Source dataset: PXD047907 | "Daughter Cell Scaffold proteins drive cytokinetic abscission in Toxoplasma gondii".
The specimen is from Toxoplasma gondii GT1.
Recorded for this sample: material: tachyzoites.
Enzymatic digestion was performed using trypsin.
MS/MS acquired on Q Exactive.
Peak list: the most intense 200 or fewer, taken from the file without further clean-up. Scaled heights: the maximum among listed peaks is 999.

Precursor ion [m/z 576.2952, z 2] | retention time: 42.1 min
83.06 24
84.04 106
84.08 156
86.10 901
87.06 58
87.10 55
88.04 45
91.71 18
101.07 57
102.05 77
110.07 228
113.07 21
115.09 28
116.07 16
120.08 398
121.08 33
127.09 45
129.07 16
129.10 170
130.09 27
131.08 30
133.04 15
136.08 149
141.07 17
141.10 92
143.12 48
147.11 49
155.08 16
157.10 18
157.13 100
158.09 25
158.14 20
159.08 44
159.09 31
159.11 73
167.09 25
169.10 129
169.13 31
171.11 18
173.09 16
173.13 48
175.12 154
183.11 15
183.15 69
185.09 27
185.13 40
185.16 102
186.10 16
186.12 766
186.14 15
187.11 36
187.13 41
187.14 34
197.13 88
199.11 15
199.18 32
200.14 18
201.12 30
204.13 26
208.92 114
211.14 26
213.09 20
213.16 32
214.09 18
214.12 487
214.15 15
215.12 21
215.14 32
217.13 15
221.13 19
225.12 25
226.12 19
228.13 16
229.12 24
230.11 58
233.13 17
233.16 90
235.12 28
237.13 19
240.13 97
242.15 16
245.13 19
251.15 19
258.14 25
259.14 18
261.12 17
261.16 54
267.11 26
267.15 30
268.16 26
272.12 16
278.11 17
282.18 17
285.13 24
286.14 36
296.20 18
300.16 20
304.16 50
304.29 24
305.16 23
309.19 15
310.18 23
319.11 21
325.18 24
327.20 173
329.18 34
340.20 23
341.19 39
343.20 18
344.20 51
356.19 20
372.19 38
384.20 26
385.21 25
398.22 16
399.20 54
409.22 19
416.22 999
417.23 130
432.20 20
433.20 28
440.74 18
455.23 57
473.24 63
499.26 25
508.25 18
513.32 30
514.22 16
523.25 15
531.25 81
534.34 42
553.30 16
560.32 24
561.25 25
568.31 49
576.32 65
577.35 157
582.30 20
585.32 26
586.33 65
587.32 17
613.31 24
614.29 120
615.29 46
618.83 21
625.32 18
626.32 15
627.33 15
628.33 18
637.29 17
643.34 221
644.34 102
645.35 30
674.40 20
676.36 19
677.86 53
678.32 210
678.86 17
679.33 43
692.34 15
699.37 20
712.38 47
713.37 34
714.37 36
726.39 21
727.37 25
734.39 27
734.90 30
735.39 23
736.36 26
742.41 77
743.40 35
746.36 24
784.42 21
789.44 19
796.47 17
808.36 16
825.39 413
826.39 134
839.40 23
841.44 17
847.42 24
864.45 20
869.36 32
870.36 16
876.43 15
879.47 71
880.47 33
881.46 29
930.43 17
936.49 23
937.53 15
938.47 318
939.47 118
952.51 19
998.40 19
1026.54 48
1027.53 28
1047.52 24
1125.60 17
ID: NVIFFDPSGR
Assignment confidence: 0.99
Mass error: -1.1 ppm
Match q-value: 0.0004
Ion assignments:
* 175.12 = y1
* 416.22 = y4
* 531.25 = y5
* 678.32 = y6
* 825.39 = y7
* 938.47 = y8
* 214.12 = b2
* 327.20 = b3
* 736.36 = b6
* 158.09 = y1-17
* 398.22 = y4-18
* 399.20 = y4-17
* 514.22 = y5-17
* 808.36 = y7-17
* 309.19 = b3-18
* 310.18 = b3-17
* 87.06 = a1
* 186.12 = a2
* 157.10 = int. PS-28
* 185.09 = int. PS
* 185.16 = int. VI-28
* 213.09 = int. DP
* 213.16 = int. VI
* 233.16 = int. IF-28
* 261.16 = int. IF
* 523.25 = int. IFFD
* 86.10 = imm(L/I)
* 88.04 = imm(D)
* 120.08 = imm(F)
* 87.10 = imm(L/I) isotope
* 121.08 = imm(F) isotope
* 187.13 = a2 isotope
* 215.12 = b2 isotope
* 417.23 = y4 isotope
* 679.33 = y6 isotope
* 826.39 = y7 isotope
* 939.47 = y8 isotope